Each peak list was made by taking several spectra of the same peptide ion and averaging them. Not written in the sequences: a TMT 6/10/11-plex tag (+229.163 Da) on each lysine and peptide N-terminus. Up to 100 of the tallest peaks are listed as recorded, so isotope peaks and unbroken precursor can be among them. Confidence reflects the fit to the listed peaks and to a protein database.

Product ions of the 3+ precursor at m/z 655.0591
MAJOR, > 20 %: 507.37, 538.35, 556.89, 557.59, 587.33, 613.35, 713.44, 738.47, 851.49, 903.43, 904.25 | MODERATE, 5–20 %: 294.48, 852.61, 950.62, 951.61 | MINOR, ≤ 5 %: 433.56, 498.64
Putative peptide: KVTPEVIAEYTVR
Estimated probability: 0.90
Could also be: none found
Modifications: only the fixed ones
Monoisotopic mass: 1962.1556 Da
Bond coverage: 5 of 12
Protein's organism: Zea mays
Stretches of unproven order: V2-E5, A8-E9, Y10-R13
Interpreted peaks:
b1++: 294.48
b5-H2O++: 498.64
b5++: 507.37
y4: 538.35
b6++: 556.89
b1: 587.33
b7++: 613.35
b9++: 713.44
y6: 738.47
y7: 851.49
y7 13C: 852.61
y8: 950.62
y8 13C: 951.61

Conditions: This sample is of Zea mays origin. Precursor fragmentation: CID. Expect fragment mass errors of up to 0.5 m/z.